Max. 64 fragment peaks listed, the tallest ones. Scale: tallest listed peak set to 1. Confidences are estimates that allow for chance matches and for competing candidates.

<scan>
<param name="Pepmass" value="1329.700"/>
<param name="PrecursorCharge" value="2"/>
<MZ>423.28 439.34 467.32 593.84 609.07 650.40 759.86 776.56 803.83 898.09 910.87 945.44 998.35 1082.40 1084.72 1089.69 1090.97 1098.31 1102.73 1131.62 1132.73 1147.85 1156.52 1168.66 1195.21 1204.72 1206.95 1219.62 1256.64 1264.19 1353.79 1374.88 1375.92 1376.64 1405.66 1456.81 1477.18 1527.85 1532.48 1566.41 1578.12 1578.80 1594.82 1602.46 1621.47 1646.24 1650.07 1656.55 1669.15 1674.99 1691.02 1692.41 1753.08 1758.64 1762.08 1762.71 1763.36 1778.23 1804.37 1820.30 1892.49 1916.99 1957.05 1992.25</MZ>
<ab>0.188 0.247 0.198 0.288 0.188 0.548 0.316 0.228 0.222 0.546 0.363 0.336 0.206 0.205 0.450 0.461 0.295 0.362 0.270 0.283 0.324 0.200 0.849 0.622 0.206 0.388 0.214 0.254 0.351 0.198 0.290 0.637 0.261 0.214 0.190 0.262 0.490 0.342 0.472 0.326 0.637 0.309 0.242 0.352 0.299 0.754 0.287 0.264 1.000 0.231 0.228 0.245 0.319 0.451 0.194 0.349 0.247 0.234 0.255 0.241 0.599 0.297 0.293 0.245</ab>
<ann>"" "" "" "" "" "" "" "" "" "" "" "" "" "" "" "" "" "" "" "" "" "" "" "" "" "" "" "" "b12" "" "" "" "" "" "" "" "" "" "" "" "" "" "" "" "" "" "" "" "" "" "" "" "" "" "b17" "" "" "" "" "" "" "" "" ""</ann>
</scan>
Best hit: QAVEQAIQSVTTAK(+8)NALNGDANLQR(+10) (0.25) or IKEAIQTLLNEEGIFAREWQNR (0.25) or anything else (0.50)
Different peptides fit this precursor.
Precursor neutral mass: 2657.385 Da

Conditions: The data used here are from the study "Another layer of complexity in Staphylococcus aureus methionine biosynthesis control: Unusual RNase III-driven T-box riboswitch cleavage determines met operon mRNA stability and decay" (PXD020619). Sample origin: Staphylococcus aureus subsp. aureus str. Newman. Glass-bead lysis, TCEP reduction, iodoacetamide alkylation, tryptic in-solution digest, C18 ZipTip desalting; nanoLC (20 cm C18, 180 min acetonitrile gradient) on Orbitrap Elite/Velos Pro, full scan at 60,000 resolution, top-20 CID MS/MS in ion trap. Experimental condition: strain: Newman; material: cells; medium: chemically defined medium without methionine; treatment: methionine addition after methionine deprivation; dose: 10 mM methionine. Proteins were subjected to digestion with trypsin. MS2 resolution: low (0.5 m/z tolerance).